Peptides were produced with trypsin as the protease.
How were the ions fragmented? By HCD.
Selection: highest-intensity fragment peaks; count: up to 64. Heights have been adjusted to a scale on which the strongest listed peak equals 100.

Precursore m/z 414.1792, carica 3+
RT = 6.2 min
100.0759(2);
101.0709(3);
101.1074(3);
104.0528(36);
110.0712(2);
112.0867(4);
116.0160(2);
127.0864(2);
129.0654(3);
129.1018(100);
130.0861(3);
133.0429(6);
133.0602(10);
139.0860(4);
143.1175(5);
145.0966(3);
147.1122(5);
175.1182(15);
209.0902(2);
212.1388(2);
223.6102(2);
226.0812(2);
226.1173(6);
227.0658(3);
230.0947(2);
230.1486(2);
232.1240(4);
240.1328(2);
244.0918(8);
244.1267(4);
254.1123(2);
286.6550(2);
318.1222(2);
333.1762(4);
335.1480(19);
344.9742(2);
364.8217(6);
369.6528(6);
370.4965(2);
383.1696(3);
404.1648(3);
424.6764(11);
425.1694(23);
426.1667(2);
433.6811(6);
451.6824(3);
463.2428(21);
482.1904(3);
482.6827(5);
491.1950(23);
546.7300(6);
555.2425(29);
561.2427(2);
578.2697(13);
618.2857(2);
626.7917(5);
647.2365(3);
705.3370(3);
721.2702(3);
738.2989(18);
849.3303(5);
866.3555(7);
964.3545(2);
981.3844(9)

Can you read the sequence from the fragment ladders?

Precursor at m/z 414.1792 and 3+, hence neutral mass 1239.516 Da.

y series, read from the C-terminus, beginning at water plus a proton (19.018):
y1 175.1182: +156.1004 = R
y2 335.1480: +160.0298 = C(+57.02)
y3 463.2428: +128.0948 = K
y4 578.2697: +115.0269 = D
y5 738.2989: +160.0292 = C(+57.02)
y6 866.3555: +128.0566 = Q
y7 981.3844: +115.0289 = D
Between the last y ion and the whole peptide (MH+): 259.14 = a gap, perhaps K + M

Partial sequence: <259.14>DQC[+57.0215]DKC[+57.0215]R.

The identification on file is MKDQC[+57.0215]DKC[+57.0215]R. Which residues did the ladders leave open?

MK weighs 259.135, for the gap of 259.14.
Total: 1239.516 Da calculated, 1239.516 Da from the precursor.

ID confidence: near certain, 99%
Ion assignments: 101.0709 is imm(Q); 101.1074 is imm(K); 104.0528 is imm(M); 112.0867 is imm(R-NH3); 133.0429 is imm(C(cam)); 175.1182 is y1; 223.6102 is y3-NH3^2+; 232.1240 is y3^2+; 244.0918 is internal-DQ; 244.1267 is internal-KD; 318.1222 is y2-NH3; 335.1480 is y2; 369.6528 is y5^2+; 370.4965 is y8^3+; 424.6764 is y6-H2O^2+; 425.1694 is y6-NH3^2+; 433.6811 is y6^2+; 463.2428 is y3; 482.1904 is y7-H2O^2+; 482.6827 is y7-NH3^2+; 491.1950 is y7^2+; 546.7300 is y8-NH3^2+; 555.2425 is y8^2+; 561.2427 is y4-NH3; 578.2697 is y4; 721.2702 is y5-NH3; 738.2989 is y5; 849.3303 is y6-NH3; 866.3555 is y6; 964.3545 is y7-NH3; 981.3844 is y7